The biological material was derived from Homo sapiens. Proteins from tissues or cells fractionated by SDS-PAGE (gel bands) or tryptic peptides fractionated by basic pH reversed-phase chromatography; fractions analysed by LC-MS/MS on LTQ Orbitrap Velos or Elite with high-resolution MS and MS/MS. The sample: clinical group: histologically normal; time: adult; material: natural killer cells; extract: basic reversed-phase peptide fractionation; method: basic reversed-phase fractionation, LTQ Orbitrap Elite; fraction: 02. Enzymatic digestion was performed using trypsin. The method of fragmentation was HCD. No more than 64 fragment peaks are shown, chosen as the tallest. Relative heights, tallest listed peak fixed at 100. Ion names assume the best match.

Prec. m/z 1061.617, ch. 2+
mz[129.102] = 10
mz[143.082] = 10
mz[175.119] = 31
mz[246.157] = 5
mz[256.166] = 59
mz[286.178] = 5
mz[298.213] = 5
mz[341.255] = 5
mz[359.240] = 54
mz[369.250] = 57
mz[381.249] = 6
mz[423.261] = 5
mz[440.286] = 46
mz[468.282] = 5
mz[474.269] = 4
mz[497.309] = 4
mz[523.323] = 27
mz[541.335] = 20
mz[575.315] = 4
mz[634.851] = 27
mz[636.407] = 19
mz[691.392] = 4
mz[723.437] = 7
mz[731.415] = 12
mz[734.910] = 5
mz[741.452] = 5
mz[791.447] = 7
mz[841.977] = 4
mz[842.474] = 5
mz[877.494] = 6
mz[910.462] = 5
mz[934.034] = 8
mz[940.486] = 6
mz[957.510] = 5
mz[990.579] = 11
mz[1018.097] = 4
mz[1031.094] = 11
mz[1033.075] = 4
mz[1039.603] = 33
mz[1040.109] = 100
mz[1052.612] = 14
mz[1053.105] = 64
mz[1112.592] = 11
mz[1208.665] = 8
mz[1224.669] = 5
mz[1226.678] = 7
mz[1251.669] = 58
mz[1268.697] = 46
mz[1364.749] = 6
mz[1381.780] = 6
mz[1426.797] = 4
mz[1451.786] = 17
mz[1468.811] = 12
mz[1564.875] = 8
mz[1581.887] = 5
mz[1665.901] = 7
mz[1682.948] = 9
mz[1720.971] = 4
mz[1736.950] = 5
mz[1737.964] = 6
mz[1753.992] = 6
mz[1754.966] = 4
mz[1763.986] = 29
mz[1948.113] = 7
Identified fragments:
143.082,b1
175.119,y1
246.157,y2
256.166,b2
286.178,int(LAT)
298.213,int(LLA)
341.255,a3
359.240,y3
369.250,b3
440.286,b4
474.269,y4
523.323,b5-H2O
541.335,b5
575.315,y5
634.851,y11²⁺
636.407,b6-H2O
691.392,y12²⁺
723.437,b7-H2O
731.415,y6
734.910,y13²⁺
741.452,b7
791.447,y14²⁺
841.977,y15²⁺
842.474,y15²⁺ M+1
877.494,y16²⁺
934.034,y17²⁺
940.486,y8-NH3
957.510,y8
990.579,y18²⁺
1052.612,precursor-H2O²⁺
1053.105,precursor-NH3²⁺
1251.669,y11-NH3
1268.697,y11
1364.749,y12-NH3
1381.780,y12
1451.786,y13-NH3
1468.811,y13
1564.875,y14-NH3
1581.887,y14
1682.948,y15
1736.950,y16-NH3
1737.964,y16-NH3 M+1
1753.992,y16
1763.986,b16
1948.113,b18
Candidate peptides:
- [Carbamyl]-VLLATLSIPITPERTDIAR, confident
Elemental formula: C94H164N26O29
Intensity explained: 76%
Protein's organism: Homo sapiens
Order taken from the database: P9-T11, P12-E13